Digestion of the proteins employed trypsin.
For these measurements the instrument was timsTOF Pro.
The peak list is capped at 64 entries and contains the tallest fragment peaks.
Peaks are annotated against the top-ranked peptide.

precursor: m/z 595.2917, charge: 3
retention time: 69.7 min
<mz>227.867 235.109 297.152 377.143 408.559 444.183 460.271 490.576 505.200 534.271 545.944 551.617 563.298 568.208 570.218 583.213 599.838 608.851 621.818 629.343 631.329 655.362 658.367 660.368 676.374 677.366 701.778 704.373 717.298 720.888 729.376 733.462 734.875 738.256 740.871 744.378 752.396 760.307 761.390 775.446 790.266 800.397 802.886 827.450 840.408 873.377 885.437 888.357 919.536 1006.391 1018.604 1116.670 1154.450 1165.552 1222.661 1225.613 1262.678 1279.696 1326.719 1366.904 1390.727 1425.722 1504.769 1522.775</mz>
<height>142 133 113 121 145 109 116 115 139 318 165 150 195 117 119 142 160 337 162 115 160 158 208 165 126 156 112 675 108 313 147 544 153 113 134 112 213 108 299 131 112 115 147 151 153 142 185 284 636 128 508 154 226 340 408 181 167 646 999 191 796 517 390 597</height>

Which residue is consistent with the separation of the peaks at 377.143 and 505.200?
Gap: 128.057 | Match: glutamine (Q) | Residue mass: 128.059

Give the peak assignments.
a2: 235.109
b3: 377.143
y7++: 460.271
b4: 505.200
VWTF internal: 534.271
WTFK internal: 563.298
y12++: 704.373
y6: 733.462
y13-H2O++: 752.396
y13++: 761.390
y7: 919.536
y8: 1018.604
y10: 1222.661
y12-NH3: 1390.727
y13-NH3: 1504.769

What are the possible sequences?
{"DFNQGGM(+15.99)VWTFKLPK": 0.99}

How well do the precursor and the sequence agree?
Theory gives m/z 595.2994; the error is then -12.9 ppm.

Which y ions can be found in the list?
y6, y7, y8, y10, y12 and y13.

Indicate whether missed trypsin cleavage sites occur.
1, after K12.